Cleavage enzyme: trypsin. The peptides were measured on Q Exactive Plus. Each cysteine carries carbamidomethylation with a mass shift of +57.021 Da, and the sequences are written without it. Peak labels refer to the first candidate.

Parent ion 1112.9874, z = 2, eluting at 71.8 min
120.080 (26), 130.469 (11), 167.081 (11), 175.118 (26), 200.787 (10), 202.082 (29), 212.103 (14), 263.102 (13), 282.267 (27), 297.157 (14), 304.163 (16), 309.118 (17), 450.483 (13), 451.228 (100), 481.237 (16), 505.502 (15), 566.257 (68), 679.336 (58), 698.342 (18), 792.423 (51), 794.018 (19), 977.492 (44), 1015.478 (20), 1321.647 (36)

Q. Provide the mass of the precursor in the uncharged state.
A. 2223.960 Da, calculated as (m/z − 1.00728) × 2.

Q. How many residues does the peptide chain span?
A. The peptide has 18 residues.

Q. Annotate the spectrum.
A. 175.118 y1 +R; 304.163 y2 +E; 451.228 y3 +F; 566.257 y4 +D; 679.336 y5 +L; 792.423 y6 +L; 977.492 y8 +GQ; 202.082 b2 +SN; 1321.647 y11-CH4SO; 297.157 b3-H2O; 481.237 b5-H3PO4; 212.103 int. PN; 263.102 int. DF; 120.080 imm(F)

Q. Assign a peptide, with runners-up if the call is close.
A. SNIS(ph)PNFNFM(ox)GQLLDFER
Confidence: 0.95

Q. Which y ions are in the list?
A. y1, y2, y3, y4, y5, y6 and y8.